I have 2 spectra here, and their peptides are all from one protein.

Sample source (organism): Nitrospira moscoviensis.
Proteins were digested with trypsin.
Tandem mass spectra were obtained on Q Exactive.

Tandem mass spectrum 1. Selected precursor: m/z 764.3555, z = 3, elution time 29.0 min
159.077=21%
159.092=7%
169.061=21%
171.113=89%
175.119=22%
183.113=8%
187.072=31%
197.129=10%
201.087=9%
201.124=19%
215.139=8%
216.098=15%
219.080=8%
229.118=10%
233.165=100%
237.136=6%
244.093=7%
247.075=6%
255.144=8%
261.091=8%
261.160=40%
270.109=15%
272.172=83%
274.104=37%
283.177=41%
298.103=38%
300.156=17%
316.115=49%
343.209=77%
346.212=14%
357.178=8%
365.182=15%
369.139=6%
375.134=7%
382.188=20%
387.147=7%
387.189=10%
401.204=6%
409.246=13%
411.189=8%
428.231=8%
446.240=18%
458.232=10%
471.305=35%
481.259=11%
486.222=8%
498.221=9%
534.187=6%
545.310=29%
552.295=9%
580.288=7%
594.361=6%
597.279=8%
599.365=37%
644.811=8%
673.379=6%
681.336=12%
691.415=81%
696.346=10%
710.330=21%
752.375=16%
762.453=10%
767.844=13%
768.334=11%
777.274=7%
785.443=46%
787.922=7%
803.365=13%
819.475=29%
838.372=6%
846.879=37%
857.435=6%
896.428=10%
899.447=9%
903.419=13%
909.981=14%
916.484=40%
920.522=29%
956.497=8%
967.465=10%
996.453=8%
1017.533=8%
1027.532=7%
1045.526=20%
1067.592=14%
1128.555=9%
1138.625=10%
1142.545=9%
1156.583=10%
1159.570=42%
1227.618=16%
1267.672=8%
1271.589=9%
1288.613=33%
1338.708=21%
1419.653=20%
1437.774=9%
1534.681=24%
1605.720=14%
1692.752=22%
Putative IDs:
1. AVEGEISADMENEMWQKAPR	secure
Annotation: [(175.119, "y1"), (272.172, "y2"), (343.209, "y3"), (471.305, "y4"), (599.365, "y5"), (785.443, "y6"), (916.484, "y7"), (1045.526, "y8"), (1159.570, "y9"), (580.288, "y9++"), (1288.613, "y10"), (644.811, "y10++"), (1419.653, "y11"), (710.330, "y11++"), (1534.681, "y12"), (767.844, "y12++"), (1605.720, "y13"), (803.365, "y13++"), (1692.752, "y14"), (846.879, "y14++"), (903.419, "y15++"), (996.453, "y17++"), (171.113, "b2"), (300.156, "b3"), (357.178, "b4"), (486.222, "b5"), (255.144, "y2-NH3"), (1142.545, "y9-NH3"), (1271.589, "y10-NH3"), (838.372, "y14-NH3++"), (159.077, "SA internal"), (169.061, "EG-H2O internal"), (183.113, "IS-H2O internal"), (187.072, "EG internal"), (201.124, "IS internal"), (216.098, "EN-CO internal"), (219.080, "DM-CO internal"), (229.118, "VE internal"), (244.093, "EN internal"), (247.075, "DM internal"), (261.091, "ME internal"), (274.104, "SAD internal"), (298.103, "EGE-H2O internal"), (316.115, "EGE internal"), (375.134, "MEN internal"), (387.189, "GEIS internal"), (401.204, "EISA internal"), (159.092, "Imm-W")]

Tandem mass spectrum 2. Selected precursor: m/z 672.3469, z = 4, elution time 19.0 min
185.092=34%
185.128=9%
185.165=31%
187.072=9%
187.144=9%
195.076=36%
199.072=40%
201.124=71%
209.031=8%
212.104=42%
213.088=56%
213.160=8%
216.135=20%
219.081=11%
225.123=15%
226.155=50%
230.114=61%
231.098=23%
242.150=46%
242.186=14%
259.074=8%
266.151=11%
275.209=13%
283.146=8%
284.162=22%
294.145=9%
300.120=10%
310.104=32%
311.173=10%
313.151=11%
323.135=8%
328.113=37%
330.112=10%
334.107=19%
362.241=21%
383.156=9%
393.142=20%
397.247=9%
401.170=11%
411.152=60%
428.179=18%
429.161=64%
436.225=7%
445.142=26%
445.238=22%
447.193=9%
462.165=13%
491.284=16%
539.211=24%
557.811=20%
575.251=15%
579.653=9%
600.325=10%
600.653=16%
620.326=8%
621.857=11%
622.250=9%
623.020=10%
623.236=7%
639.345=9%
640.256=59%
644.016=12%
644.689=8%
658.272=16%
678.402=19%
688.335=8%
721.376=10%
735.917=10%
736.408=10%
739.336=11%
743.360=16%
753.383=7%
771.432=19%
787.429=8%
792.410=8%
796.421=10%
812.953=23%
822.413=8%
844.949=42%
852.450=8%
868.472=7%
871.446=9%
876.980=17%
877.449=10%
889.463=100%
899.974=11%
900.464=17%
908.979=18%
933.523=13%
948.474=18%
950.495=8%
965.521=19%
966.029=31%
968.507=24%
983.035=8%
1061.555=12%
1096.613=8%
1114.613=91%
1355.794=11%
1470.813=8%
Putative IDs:
1. (pyro)-QSETQTVLQM(ox)ADLKPKPATEESKK	secure
Annotation: [(275.209, "y2"), (362.241, "y3"), (491.284, "y4"), (620.326, "y5"), (721.376, "y6"), (792.410, "y7"), (889.463, "y8"), (445.238, "y8++"), (1114.613, "y10"), (557.811, "y10++"), (621.857, "y11++"), (1355.794, "y12"), (678.402, "y12++"), (1470.813, "y13"), (735.917, "y13++"), (771.432, "y14++"), (844.949, "y15++"), (908.979, "y16++"), (965.521, "y17++"), (644.016, "y17+++"), (199.072, "b2"), (328.113, "b3"), (429.161, "b4"), (658.272, "b6"), (871.446, "y8-H2O"), (436.225, "y8-H2O++"), (1096.613, "y10-H2O"), (812.953, "y15-CH4SO++"), (876.980, "y16-CH4SO++"), (899.974, "y16-H2O++"), (900.464, "y16-NH3++"), (933.523, "y17-CH4SO++"), (310.104, "b3-H2O"), (411.152, "b4-H2O"), (539.211, "b5-H2O"), (640.256, "b6-H2O"), (739.336, "b7-H2O"), (300.120, "a3"), (401.170, "a4"), (185.165, "VL-CO internal"), (187.072, "AD internal"), (201.124, "TV internal"), (212.104, "TQ-H2O internal"), (213.088, "ET-H2O internal"), (213.160, "VL internal"), (216.135, "SK internal"), (219.081, "M(ox)A internal"), (226.155, "KP internal"), (230.114, "TQ internal"), (231.098, "ET internal"), (242.150, "LQ internal"), (242.186, "LK internal"), (334.107, "M(ox)AD internal"), (447.193, "M(ox)ADL internal"), (462.165, "QM(ox)AD internal"), (966.029, "y17++ isotope")]

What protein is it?
Putative Nitrite oxidoreductase, cytochrome c containing membrane subunit (NITMOv2_3640, A0A0K2GHE3).

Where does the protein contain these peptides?
QSETQTVLQMADLKPKPATEESKK (166-189), AVEGEISADMENEMWQKAPR (313-332).

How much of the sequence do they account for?
They account for 44 of the protein's 591 residues (7%).